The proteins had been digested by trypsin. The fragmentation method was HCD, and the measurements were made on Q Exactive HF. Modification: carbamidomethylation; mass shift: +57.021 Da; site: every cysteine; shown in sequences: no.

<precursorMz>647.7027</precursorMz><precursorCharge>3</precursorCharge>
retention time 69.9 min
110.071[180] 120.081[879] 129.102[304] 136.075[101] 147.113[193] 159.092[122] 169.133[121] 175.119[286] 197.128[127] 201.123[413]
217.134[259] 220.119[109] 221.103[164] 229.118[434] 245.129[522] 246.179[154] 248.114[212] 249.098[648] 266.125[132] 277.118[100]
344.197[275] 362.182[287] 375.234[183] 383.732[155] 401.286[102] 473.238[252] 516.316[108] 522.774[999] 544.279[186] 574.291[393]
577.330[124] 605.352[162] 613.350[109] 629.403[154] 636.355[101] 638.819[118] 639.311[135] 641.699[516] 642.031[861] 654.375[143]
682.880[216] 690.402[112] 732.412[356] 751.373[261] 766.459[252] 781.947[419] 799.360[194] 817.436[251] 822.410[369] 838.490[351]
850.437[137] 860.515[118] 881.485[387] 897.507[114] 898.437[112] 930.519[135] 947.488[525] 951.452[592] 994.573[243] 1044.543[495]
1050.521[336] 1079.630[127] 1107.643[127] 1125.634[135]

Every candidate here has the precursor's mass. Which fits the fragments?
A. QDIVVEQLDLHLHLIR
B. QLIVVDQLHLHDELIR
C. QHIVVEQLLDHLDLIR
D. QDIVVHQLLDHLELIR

The peptide is QHIVVEQLLDHLDLIR (C).

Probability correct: 0.99
Peak labels:
110.071: immonium H
175.119: y1
248.114: b2-H2O
249.098: b2-NH3
266.125: b2
362.182: b3-NH3
383.732: y6(2+)
401.286: y3
516.316: y4
629.403: y5
641.699: p-H2O(3+)
642.031: p-NH3(3+)
682.880: y11(2+)
732.412: y12(2+)
766.459: y6
781.947: y13(2+)
838.490: y14(2+)
881.485: y7
994.573: y8
1107.643: y9